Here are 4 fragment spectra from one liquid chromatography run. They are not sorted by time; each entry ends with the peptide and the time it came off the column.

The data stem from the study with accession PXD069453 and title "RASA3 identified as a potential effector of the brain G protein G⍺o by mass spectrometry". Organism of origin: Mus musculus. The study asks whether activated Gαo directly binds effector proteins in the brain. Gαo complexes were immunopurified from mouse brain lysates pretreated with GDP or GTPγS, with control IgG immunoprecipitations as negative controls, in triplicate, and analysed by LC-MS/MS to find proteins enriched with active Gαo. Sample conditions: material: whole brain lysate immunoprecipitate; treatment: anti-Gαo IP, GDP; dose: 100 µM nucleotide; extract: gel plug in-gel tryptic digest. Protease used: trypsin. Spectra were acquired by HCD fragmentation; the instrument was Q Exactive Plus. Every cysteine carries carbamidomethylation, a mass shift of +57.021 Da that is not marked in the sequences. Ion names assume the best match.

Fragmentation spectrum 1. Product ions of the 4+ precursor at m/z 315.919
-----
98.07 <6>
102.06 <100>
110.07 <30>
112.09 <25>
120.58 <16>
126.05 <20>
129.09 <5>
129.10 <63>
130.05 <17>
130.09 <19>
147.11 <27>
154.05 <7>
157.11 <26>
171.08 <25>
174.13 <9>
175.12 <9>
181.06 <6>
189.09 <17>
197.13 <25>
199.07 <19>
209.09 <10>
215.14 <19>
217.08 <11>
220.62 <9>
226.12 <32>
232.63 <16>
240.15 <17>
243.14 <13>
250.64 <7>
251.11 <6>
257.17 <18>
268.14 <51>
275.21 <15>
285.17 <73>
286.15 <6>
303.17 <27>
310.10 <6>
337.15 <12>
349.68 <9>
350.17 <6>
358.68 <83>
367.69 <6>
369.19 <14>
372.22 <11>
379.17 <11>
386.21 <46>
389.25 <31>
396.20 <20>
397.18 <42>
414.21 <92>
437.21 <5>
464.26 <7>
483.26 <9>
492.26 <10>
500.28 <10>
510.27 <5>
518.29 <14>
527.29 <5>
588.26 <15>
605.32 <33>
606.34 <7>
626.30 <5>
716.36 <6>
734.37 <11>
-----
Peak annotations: Imm-E (102.06), Imm-R-NH3 (112.09), y1-H2O (129.10), y1-NH3 (130.09), y1 (147.11), internal ES-CO (189.09), internal ES-H2O (199.07), internal ES (217.08), internal NK (243.14), y4-H2O++ (250.64), a2 (257.17), b2-NH3 (268.14), y2 (275.21), b2 (285.17), y5++ (303.17), y6-H2O++ (358.68), y6++ (367.69), y3-NH3 (372.22), a3 (386.21), y3 (389.25), b3-H2O (396.20), b3-NH3 (397.18), b3 (414.21), y4-H2O (500.28), b4-NH3 (510.27), y4 (518.29), b4 (527.29), y5 (605.32), y6-H2O (716.36), y6 (734.37)
Ranked matches:
1. RQELESENKK (99%)
Retention time: 16.0 min

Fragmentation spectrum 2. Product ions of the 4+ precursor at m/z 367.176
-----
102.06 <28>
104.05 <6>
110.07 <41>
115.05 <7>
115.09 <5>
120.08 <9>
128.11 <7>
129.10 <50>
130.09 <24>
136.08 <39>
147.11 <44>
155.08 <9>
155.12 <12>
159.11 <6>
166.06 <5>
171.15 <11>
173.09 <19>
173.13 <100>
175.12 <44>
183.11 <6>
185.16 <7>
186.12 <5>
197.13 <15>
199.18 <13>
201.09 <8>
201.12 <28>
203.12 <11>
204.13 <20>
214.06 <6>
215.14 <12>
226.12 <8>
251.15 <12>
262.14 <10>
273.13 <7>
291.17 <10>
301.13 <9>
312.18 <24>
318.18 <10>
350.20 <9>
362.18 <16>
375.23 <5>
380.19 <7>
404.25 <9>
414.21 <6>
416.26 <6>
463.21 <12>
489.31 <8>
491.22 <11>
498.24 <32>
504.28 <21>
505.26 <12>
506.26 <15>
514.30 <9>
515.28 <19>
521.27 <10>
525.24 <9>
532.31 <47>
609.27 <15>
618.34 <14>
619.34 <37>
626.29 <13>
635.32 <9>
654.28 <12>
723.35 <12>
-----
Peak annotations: Imm-E (102.06), Imm-H (110.07), Imm-Y (136.08), a2 (173.09), y1 (175.12), b2 (201.09), y2 (312.18), y6++ (362.18), internal ELH (380.19), internal LHY (414.21), y4 (498.24), y5-NH3 (609.27), y5 (626.29), y6 (723.35)
Ranked matches:
1. AEELHYPQGEHR (99%)
Retention time: 37.7 min

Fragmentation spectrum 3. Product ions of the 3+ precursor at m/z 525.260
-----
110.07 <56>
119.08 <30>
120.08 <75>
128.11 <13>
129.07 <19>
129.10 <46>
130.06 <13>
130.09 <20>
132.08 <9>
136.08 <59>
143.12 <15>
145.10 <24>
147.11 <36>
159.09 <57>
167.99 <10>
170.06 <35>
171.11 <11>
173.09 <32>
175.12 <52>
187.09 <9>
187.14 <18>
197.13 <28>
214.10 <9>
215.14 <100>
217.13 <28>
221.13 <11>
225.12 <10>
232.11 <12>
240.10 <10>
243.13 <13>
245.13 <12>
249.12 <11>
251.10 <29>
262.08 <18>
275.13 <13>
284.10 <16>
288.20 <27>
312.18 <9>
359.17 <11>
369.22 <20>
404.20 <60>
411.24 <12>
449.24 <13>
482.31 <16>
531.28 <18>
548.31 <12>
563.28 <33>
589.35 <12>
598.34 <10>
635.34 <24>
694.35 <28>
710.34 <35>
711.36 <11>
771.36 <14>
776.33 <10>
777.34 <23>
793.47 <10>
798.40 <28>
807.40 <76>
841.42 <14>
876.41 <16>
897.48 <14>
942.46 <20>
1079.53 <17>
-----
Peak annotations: Imm-H (110.07), Imm-F (120.08), Imm-Y (136.08), Imm-W (159.09), y1 (175.12), b2-NH3 (284.10), y2 (312.18), y3 (411.24), y7++ (449.24), y4-NH3 (531.28), y4 (548.31), y5 (635.34), y11++ (694.35), y6 (798.40), y7 (897.48)
Ranked matches:
1. WNQTFVYSHVHR (99%)
Retention time: 70.8 min

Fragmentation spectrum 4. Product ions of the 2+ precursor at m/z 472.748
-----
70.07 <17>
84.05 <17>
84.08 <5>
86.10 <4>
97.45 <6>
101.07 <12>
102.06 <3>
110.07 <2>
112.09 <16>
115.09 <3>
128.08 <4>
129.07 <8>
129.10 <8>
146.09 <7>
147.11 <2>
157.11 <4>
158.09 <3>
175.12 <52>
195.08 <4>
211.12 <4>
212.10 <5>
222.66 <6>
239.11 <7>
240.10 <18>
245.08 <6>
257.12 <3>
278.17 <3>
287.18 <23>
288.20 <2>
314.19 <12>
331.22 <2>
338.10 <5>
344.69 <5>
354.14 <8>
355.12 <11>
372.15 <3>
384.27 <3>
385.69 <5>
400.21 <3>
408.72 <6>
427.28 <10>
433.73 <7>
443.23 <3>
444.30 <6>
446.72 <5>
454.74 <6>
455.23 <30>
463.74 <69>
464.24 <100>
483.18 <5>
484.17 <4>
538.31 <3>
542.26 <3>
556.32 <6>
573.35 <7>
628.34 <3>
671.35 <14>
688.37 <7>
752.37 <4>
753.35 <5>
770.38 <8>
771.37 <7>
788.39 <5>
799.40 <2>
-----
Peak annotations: Imm-E-H2O (84.05), Imm-L/I (86.10), a1 (101.07), Imm-E (102.06), Imm-R-NH3 (112.09), y1-H2O (157.11), y1-NH3 (158.09), y1 (175.12), b2-H2O (239.11), b2-NH3 (240.10), internal DE (245.08), b2 (257.12), y4-H2O++ (278.17), y4++ (287.18), y2-NH3 (314.19), y2 (331.22), y5++ (344.69), b3-H2O (354.14), b3-NH3 (355.12), b3 (372.15), b6++ (385.69), y6-NH3++ (400.21), y6++ (408.72), y3-NH3 (427.28), y3 (444.30), precursor-H2O++ (463.74), precursor-NH3++ (464.24), b4-H2O (483.18), b4-NH3 (484.17), y4-NH3 (556.32), y4 (573.35), y5-NH3 (671.35), y5 (688.37), b6-H2O (752.37), b6-NH3 (753.35), b6 (770.38)
Ranked matches:
1. QQDEIRR (99%)
Retention time: 18.9 min